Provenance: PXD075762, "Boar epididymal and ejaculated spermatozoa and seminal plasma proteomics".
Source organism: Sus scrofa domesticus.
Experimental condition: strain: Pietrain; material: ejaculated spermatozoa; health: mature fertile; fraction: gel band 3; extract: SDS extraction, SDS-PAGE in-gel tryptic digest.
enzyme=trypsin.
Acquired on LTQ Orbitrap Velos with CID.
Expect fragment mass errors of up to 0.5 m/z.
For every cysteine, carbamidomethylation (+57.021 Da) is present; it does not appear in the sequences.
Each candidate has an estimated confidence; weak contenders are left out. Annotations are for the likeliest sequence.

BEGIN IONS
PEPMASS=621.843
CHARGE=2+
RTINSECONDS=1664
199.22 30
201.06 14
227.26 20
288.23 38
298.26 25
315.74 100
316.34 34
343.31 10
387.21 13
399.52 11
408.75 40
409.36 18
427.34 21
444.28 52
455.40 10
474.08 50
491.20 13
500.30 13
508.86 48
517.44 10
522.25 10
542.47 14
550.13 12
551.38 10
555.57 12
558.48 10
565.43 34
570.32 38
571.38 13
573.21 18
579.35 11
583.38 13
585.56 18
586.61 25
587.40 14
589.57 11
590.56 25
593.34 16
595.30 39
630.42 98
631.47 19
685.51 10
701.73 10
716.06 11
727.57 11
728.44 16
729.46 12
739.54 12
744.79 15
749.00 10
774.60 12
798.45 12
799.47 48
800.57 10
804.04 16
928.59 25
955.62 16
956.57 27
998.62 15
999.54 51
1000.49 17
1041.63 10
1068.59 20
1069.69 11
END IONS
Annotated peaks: y2 at 288.23, y3 at 444.28, y5 at 630.42, y5++ at 315.74, y7++ at 408.75, y9++ at 508.86, y10++ at 565.43, b2 at 227.26, b3 at 298.26, b4 at 427.34, b8 at 799.47, b9 at 955.62, b10 at 1068.59, y6-NH3 at 728.44, y7-H2O at 798.45, y9-NH3 at 999.54, b6-H2O at 595.30, a2 at 199.22, y5 M+1 at 631.47, b8 M+1 at 800.57, y9-NH3 M+1 at 1000.49, b10 M+1 at 1069.69
Candidates:
#1 IIAEADGERLR	0.99
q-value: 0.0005